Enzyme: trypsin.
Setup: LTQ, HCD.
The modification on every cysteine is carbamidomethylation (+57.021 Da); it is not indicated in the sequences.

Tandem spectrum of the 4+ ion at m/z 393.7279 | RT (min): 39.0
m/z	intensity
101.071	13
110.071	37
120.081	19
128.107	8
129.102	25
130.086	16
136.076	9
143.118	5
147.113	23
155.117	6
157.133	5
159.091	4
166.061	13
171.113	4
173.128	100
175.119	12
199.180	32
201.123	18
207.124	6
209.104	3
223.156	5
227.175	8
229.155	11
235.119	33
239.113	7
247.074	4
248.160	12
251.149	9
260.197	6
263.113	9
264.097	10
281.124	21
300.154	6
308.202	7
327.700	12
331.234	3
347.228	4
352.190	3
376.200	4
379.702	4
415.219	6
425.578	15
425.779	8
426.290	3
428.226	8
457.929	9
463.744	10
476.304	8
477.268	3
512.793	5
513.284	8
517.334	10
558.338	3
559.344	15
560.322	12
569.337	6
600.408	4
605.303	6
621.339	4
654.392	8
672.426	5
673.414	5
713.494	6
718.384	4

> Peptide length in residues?
Peptide length = 15 residues.

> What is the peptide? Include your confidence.
TVPHLADAIHAVVTK
Certainty: 99%
Lower-ranked matches: -

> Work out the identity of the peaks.
173.13 → a2+
110.07 → imm(H)
235.12 → int. PH
129.10 → y1-H2O+
147.11 → y1+
201.12 → b2+
130.09 → y1-NH3+
425.58 → y12+++
327.70 → y6++
248.16 → y2+
517.33 → y5+
457.93 → y13+++
251.15 → int. HL
654.39 → y6+
300.15 → int. LAD
207.12 → int. PH-CO
569.34 → y11++
605.30 → int. PHLADA
143.12 → int. AV-CO
512.79 → y10++
223.16 → int. HL-CO
347.23 → y3+
376.20 → b11+++
171.11 → int. AV
477.27 → y9++
209.10 → int. HA

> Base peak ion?
m/z 173.128 is assigned as a2+, that is, the first 2 residues (TV), charge 1+, minus CO.